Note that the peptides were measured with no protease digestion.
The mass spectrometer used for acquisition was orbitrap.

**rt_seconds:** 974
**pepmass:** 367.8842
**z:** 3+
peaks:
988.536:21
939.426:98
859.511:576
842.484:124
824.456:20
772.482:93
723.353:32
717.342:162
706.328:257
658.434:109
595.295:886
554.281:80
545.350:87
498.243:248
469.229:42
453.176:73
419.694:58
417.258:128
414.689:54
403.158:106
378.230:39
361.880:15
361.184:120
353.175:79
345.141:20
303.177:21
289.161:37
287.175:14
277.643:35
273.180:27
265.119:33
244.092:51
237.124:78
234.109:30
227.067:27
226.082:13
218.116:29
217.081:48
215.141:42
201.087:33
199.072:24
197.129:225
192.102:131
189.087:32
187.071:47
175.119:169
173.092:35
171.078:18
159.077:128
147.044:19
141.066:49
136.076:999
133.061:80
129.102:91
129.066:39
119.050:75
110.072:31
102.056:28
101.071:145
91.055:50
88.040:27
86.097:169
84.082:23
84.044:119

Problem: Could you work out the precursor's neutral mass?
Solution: Using (m/z − 1.00728) × 3, the mass is 1100.631 Da.

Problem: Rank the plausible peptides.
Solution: ELSNLKKNR (confidence 0.99)

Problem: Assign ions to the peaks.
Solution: 84.044 [imm(E-H2O)], 84.082 [imm(K-NH3)], 86.097 [imm(L/I)], 102.056 [a1], 175.119 [y1], 215.141 [a2], 273.180 [y4++], 287.175 [y7+++], 289.161 [y2], 361.880 [prec-H2O+++], 378.230 [y6-NH3++], 417.258 [y3], 545.350 [y4], 658.434 [y5], 772.482 [y6], 842.484 [y7-NH3], 859.511 [y7]
Probable second peptide in the scan: YTDQPHADR/3 at m/z 368.17, with 265.119 [b2], 361.184 [y3], 498.243 [y4], 595.295 [y5], 723.353 [y6], 939.426 [y8]